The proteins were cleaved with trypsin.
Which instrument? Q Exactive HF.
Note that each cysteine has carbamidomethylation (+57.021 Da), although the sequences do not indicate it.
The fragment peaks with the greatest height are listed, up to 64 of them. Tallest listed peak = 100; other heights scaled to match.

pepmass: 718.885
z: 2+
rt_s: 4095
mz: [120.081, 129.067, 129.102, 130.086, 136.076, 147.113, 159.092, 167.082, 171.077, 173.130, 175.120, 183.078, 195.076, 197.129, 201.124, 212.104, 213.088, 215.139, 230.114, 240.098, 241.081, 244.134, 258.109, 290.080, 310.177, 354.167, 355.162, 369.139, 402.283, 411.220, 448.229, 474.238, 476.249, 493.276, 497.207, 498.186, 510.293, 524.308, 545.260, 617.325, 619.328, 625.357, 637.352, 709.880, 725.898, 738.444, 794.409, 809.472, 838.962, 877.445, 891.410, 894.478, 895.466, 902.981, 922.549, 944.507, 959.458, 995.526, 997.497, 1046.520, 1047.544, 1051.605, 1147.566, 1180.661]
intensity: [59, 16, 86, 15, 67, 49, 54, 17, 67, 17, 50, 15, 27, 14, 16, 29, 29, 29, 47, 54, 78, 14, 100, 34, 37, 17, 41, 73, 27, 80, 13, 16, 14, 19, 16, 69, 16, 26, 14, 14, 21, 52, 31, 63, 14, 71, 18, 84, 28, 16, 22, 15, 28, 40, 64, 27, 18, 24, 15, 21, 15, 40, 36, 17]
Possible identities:
#1 QEQELALTITYK (99%)
Elemental formula: C64H105N15O22; Calculated mass: 1435.7559 Da; Bonds covered: 9 of 11; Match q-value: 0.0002
Marked peaks: 147.113 y1 +K; 310.177 y2 +Y; 411.220 y3 +T; 524.308 y4 +I; 625.357 y5 +T; 738.444 y6 +L; 809.472 y7 +A; 1051.605 y9 +EL; 258.109 b2 +QE; 129.102 y1-H2O; 130.086 y1-NH3; 240.098 b2-H2O; 241.081 b2-NH3; 369.139 b3-NH3; 498.186 b4-NH3; 794.409 b7-H2O; 230.114 a2; 709.880 precursor-H2O²⁺; 197.129 internal LT-H2O; 215.139 internal LT; 136.076 immonium Y